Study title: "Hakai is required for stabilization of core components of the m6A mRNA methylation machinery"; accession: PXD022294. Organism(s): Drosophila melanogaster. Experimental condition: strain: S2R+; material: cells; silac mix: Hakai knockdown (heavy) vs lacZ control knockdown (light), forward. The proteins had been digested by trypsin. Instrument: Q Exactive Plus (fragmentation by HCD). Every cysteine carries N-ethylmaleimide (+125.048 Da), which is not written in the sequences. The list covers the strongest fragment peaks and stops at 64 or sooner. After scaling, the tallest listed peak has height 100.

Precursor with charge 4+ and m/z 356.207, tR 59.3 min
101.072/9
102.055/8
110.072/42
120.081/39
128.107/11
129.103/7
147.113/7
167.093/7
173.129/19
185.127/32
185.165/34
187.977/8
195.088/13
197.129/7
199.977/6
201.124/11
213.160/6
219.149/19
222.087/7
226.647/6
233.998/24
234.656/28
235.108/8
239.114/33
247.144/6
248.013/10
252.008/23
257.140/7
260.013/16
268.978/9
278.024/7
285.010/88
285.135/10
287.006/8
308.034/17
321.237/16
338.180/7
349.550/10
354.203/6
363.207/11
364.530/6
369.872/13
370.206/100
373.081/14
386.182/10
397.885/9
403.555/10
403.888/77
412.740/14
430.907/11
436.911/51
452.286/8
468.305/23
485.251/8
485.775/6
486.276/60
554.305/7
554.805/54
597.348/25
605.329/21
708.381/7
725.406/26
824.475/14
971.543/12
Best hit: LVTHFVQEFK(+8.01)R(+10.01) [0.99]
Modified residues: a heavy SILAC label on K10 and a heavy SILAC label on R11 | Cleavages seen: 10 of 10 | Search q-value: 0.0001 | Protein match: Heat shock 70 kDa protein cognate 4 (Hsc70-4, P11147) | Position in protein: 237-247 | Taxon: Drosophila melanogaster | Stretches of unproven order: none
Annotation: 101.072 imm(Q); 102.055 imm(E); 110.072 imm(H); 120.081 imm(F); 173.129 internal VT-CO; 185.127 y1; 185.165 a2; 201.124 internal VT; 213.160 b2; 219.149 internal FV-CO; 234.656 y3²⁺; 239.114 internal TH; 247.144 internal FV; 257.140 internal HF-CO; 285.135 internal HF; 321.237 y2; 338.180 internal VTH; 354.203 y5-H2O²⁺; 363.207 y5²⁺; 370.206 y8³⁺; 386.182 internal THF; 403.888 y9³⁺; 412.740 y6²⁺; 436.911 y10³⁺; 468.305 y3; 485.251 internal VTHF; 486.276 y7²⁺; 554.805 y8²⁺; 597.348 y4; 605.329 y9²⁺; 708.381 y5-NH3; 725.406 y5; 824.475 y6; 971.543 y7